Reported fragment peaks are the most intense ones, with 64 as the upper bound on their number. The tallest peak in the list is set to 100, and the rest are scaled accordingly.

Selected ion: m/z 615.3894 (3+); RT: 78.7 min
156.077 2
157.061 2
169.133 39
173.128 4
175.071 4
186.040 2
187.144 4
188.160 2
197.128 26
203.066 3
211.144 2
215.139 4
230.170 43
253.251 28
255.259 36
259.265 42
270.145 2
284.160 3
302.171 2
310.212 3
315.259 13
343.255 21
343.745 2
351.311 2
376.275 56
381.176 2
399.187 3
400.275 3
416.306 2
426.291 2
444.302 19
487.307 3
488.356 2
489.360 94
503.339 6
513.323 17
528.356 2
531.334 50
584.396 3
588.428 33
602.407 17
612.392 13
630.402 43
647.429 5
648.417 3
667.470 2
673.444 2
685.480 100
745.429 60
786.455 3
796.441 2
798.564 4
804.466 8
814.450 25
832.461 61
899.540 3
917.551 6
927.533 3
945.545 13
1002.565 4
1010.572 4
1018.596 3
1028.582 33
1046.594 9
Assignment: [TMT6plex]-ITSVN[Deamidated]SLTLPVLK[TMT6plex]
Assignment confidence: 99%
Modifications: a TMT 6/10/11-plex tag on the N-terminus, deamidation on N5 and a TMT 6/10/11-plex tag on K13
Formula: C79[13C]8H152N16[15N]2O24
Theoretical neutral mass: 1843.1436 Da
Intensity explained: 84%
Precursor neutral mass: 1843.146 Da
Order not fixed by the main ion series: none
Ion assignments: y4 at 685.48; y2 at 489.36; b6 at 832.46; b5 at 745.43; y1 at 376.28; b3 at 531.33; b4 at 630.40; intact tag at 230.17; int. PV-28 at 169.13; b8-18 at 1028.58; y3 at 588.43; int. PV at 197.13; b6-18 at 814.45; b1 at 343.26; b2 at 444.30; a4 at 602.41; b3-18 at 513.32; a1 at 315.26; b4-18 at 612.39; b7 at 945.55; b8 at 1046.59; a6 at 804.47; a3 at 503.34; a7 at 917.55; int. N[Deamidated]S-28 at 175.07; int. LT at 215.14; y5 at 798.56; int. LT-28 at 187.14; b7-18 at 927.53; a8 at 1018.60; int. SLT-18 at 284.16; y10-18^2+ at 648.42; int. N[Deamidated]S at 203.07; int. LPV at 310.21; y4-18 at 667.47; b2-18 at 426.29; int. LP at 211.14; a2 at 416.31; int. SLT at 302.17

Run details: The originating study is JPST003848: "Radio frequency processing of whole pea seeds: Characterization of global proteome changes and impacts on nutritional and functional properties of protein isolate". The material is from Lathyrus oleraceus subsp. oleraceus. The peptides come from proteins digested with trypsin. For these measurements the instrument was Q Exactive.